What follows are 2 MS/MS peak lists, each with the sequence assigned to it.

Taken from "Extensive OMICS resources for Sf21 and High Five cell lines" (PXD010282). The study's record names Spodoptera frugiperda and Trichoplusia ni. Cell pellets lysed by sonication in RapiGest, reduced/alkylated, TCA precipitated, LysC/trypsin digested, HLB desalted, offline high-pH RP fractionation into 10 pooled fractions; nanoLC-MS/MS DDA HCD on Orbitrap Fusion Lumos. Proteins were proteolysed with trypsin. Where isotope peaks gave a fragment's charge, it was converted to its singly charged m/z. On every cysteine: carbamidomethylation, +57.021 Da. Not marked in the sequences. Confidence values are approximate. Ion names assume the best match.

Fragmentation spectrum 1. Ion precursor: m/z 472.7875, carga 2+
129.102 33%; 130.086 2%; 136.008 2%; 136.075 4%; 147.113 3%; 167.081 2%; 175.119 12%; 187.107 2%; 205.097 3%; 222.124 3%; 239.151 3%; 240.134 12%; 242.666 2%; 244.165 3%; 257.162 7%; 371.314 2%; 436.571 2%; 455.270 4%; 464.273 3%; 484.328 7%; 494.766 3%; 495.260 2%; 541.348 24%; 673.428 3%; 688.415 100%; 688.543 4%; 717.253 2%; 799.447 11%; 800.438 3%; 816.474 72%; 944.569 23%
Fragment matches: [(175.119, "y1+ +R"), (484.328, "y4+ +PLV"), (242.666, "y4++"), (541.348, "y5+ +G"), (688.415, "y6+ +F"), (816.474, "y7+ +Q"), (257.162, "b2+ +KQ"), (799.447, "y7-NH3+"), (239.151, "b2-H2O+"), (240.134, "b2-NH3+"), (222.124, "b4-H2O++"), (464.273, "p-NH3++"), (944.569, "p+"), (205.097, "FG internal")]
Shortlist:
#1 KQFGPLVR	probable

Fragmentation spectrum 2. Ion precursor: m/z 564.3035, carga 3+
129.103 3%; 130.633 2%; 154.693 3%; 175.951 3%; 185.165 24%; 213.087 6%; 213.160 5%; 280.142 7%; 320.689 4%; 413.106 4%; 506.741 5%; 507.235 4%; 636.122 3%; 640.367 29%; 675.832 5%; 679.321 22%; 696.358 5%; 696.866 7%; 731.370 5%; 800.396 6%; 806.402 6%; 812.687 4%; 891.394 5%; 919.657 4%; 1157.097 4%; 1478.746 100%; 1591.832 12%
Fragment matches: [(806.402, "y7+"), (696.358, "y12++"), (1478.746, "y13+ +S"), (1591.832, "y14+ +I"), (213.160, "b2+ +VI"), (129.103, "y1-H2O+"), (731.370, "y13-NH3++"), (185.165, "a2+")]
Shortlist:
#1 VISSIEQKTEGSERK	probable